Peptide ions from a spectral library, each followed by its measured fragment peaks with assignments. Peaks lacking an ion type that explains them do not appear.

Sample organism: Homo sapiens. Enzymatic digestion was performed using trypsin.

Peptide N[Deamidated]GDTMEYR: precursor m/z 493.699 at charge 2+
BEGIN PEAKS
136.076 [12] immonium Y;
145.061 [40] a2;
158.092 [14] y1-17;
173.056 [50] b2;
175.119 [47] y1;
217.083 [10] int. DT;
270.071 [7] b3-18;
288.083 [23] b3;
321.156 [15] y2-17;
338.182 [61] y2;
371.123 [11] b4-18;
389.134 [10] b4;
449.215 [8] y3-18;
467.225 [76] y3;
598.264 [91] y4;
699.312 [100] y5;
796.335 [25] y6-18;
814.340 [32] y6
END PEAKS
Probability: 0.98

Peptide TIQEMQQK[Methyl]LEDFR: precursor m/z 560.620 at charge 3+
BEGIN PEAKS
120.081 [62] immonium F;
175.119 [12] y1;
187.144 [100] a2;
197.130 [5] b2-18;
215.139 [13] b2;
240.100 [4] int. QE-18;
258.110 [4] int. QE;
305.159 [3] y2-17;
322.187 [83] y2;
437.211 [3] y3;
566.258 [4] y4;
679.340 [8] y5;
724.353 [13] y11-18^2;
821.453 [8] y6;
949.511 [5] y7;
1208.611 [15] y9;
1337.655 [24] y10;
1448.686 [54] y11-17;
1465.712 [62] y11
END PEAKS
Probability: 0.90

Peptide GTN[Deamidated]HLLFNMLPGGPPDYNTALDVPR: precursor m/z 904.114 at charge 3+
BEGIN PEAKS
120.081 [8] immonium F;
127.087 [5] int. PG-28;
155.081 [8] int. PG;
175.119 [5] y1;
197.129 [5] int. VP;
212.103 [14] int. PGG;
268.165 [8] int. LPG;
272.172 [12] y2;
286.176 [7] int. TAL;
371.240 [18] y3;
486.267 [5] y4;
521.235 [7] int. PGGPPD;
524.246 [11] b5;
637.334 [9] b6;
771.440 [7] y7;
784.402 [8] b7;
885.473 [14] y8;
898.440 [25] b8;
1011.477 [7] b9-18;
1029.485 [47] b9;
1048.542 [27] y9;
1114.570 [6] a10;
1125.543 [7] b10-17;
1142.567 [33] b10;
1163.572 [8] y10;
1260.619 [38] y11;
1353.671 [8] b13;
1357.672 [83] y12;
1414.704 [6] y13;
1471.718 [13] y14;
1550.763 [5] y15-18;
1568.770 [100] y15
END PEAKS
Probability: 0.90

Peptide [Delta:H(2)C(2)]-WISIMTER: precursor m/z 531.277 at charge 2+
BEGIN PEAKS
175.119 [37] y1;
185.109 [26] a1;
213.105 [5] b1;
298.190 [25] a2;
326.190 [4] b2;
388.184 [4] y3-17;
405.210 [11] y3;
519.224 [4] y4-17;
536.249 [23] y4;
649.339 [13] y5;
736.365 [100] y6;
849.451 [51] y7;
887.433 [7] b7
END PEAKS
Probability: 0.85